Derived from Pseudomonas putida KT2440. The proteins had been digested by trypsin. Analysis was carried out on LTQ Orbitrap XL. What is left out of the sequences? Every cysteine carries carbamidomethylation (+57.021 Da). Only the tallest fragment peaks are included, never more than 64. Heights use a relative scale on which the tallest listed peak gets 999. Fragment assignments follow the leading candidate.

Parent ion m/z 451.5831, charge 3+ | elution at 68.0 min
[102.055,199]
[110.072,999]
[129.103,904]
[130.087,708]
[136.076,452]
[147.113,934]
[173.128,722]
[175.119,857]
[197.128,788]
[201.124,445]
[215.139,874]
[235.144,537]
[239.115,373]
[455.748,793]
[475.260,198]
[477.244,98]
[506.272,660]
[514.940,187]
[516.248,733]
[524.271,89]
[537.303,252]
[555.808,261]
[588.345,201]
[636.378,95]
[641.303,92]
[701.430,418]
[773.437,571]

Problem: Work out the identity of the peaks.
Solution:
102.06: a1
110.07: imm H
129.10: y1-H2O
130.09: y1-NH3
136.08: imm Y
147.11: y1
173.13: internal VT-CO
201.12: internal VT
215.14: a2
239.12: internal TH
455.75: y8++
506.27: y9++
537.30: y5
555.81: y10++
636.38: y6
773.44: y7

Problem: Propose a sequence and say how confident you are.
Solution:
* ELVTHHVGGYLK [99%]

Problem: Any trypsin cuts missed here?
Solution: Missed sites: 0.